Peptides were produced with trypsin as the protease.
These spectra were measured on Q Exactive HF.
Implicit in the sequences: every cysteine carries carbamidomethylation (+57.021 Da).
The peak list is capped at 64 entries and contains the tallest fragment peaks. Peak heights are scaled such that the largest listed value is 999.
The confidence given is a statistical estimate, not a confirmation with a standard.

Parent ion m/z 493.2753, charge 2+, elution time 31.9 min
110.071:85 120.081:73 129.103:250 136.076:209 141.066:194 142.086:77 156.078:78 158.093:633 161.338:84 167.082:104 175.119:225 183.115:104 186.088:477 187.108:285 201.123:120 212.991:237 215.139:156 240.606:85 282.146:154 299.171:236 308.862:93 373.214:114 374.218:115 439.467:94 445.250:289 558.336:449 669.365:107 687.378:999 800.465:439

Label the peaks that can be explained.
| m/z | ion |
|---|---|
| 175.119 | y1 +R |
| 374.218 | y3 +AQ |
| 445.250 | y4 +A |
| 558.336 | y5 +L |
| 687.378 | y6 +E |
| 800.465 | y7 +I |
| 186.088 | b2 +NA |
| 299.171 | b3 +I |
| 669.365 | y6-18 |
| 282.146 | b3-17 |
| 158.093 | a2 |

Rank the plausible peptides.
{"NAIELAAQR": "99%"}

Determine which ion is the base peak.
m/z: 687.378 | Ion: y6 | Description: the last 6 residues (ELAAQR), charge 1+

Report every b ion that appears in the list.
b2 and b3.

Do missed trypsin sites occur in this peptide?
Zero missed sites.

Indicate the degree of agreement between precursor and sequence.
The error is +0.8 ppm relative to the theoretical m/z of 493.2749.